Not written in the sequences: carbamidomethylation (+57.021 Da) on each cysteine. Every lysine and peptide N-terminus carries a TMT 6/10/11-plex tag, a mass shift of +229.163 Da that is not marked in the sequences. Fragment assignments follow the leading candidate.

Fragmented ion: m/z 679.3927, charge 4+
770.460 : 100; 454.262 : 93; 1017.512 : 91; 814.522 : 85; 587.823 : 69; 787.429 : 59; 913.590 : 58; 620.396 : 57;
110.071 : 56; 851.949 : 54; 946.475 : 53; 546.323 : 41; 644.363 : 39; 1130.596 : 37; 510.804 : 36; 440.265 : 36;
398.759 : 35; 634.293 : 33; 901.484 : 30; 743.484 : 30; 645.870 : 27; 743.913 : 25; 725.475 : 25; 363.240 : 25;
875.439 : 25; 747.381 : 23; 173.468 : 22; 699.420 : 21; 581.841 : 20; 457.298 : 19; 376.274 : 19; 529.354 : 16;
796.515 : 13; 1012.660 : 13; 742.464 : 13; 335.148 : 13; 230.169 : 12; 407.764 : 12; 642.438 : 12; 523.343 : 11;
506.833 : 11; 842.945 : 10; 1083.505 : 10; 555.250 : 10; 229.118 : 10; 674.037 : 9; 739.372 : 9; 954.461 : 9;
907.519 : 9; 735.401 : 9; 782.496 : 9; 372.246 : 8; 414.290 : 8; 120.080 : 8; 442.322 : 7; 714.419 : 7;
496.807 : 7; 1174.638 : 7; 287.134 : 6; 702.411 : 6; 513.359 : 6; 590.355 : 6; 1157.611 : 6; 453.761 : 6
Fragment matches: 376.27 (y1), 523.34 (y2), 620.40 (y3), 1174.64 (y8), 587.82 (y8^2+), 644.36 (y9^2+), 743.91 (y11^2+), 787.43 (y12^2+), 851.95 (y13^2+), 901.48 (y14^2+), 442.32 (b2), 529.35 (b3), 642.44 (b4), 743.48 (b5), 814.52 (b6), 913.59 (b7), 1012.66 (b8), 1157.61 (y8-17), 735.40 (y11-17^2+), 842.95 (y13-18^2+), 725.48 (b5-18), 796.52 (b6-18), 229.12 (VE internal), 287.13 (SQA internal), 555.25 (PGRED internal), 120.08 (F immonium), 230.17 (tag ion)
Interpretation: LVSITAVVESQALPGREDPFK 99%
Mods: only the fixed ones | Mass error: -0.1 ppm | Explained intensity: 42% | Backbone bonds with an ion: 14 of 20 | From protein: NADPH--cytochrome P450 reductase (cprA, G0S5R5) | Protein positions: 577-597 | Species: Chaetomium thermophilum | Order taken from the database: L1-V2, Q11-A12, P14-D18
Likely co-fragmented peptide: ALVEGAHLAAQLGLECR, charge 3, m/z 679.71; its peaks: 335.15 (y2), 414.29 (b2), 513.36 (b3), 634.29 (y5), 699.42 (b5), 747.38 (y6), 770.46 (b6), 875.44 (y7), 907.52 (b7), 946.48 (y8), 1017.51 (y9), 1130.60 (y10)

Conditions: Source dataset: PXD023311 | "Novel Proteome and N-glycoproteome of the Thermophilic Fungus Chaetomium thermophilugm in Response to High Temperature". The sample was prepared from Thermochaetoides thermophila. The study asks how the thermophilic fungus Chaetomium thermophilum adapts to high temperature. Mycelia grown for 3 days at the minimum, optimum and maximum growth temperatures (30, 50 and 55 °C) were compared by TMT-labelled quantitative proteomics and HILIC-enriched N-glycoproteomics. Experimental condition: strain: CGMCC 3.17990; material: mycelium; medium: CCM medium; time: 3 days growth; temperature: 30, 50 and 55 °C mixed in one TMT set; fraction: 12. The protease used was trypsin. Measured on Q Exactive Plus (HCD).